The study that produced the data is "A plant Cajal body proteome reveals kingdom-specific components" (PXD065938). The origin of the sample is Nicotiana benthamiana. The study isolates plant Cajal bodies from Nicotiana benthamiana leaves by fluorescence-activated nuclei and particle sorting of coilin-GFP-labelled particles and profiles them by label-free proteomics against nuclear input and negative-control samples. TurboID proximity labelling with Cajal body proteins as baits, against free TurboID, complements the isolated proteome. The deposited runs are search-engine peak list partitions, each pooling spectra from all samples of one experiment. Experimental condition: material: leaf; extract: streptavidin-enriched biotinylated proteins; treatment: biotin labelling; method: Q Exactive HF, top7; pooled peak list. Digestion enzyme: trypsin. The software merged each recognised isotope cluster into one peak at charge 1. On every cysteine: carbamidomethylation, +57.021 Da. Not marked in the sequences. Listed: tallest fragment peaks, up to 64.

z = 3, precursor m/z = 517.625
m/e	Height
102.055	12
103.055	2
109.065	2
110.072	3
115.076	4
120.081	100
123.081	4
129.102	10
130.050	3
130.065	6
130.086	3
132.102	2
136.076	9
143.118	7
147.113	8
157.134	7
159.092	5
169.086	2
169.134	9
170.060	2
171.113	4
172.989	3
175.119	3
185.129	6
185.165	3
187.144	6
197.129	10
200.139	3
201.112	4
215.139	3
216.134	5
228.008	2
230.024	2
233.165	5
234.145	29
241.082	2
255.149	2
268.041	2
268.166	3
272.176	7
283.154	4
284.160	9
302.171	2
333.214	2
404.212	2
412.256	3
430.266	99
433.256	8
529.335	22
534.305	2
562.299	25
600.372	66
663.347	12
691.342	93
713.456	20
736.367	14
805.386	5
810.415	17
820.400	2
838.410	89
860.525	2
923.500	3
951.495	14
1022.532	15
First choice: RIYEEFLAVPVSK (very high, 99%)
Monoisotopic mass: 1549.8504 Da | Bond coverage: 10 of 12 | Residues whose order the peaks leave open: R1-Y3
Peak identities:
immonium F 120.081
y4 430.266
b5 691.342
b6 838.410
y6 600.372
y2 234.145
b4 562.299
y5 529.335
y7 713.456
a6 810.415
b8 1022.532
b7 951.495
immonium E 102.055
a5 663.347
y1-H2O 129.102
internal VP 197.129
internal VP-CO 169.134
immonium Y 136.076
internal PVS 284.160
y1 147.113
b3 433.256
internal AV-CO 143.118
internal LA-CO 157.134
internal LA 185.129
y2-H2O 216.134
internal AV 171.113
a7 923.500
y1-NH3 130.086
internal AVP 268.166
y4-H2O 412.256
b6-H2O 820.400
a4 534.305
y3 333.214
y8 860.525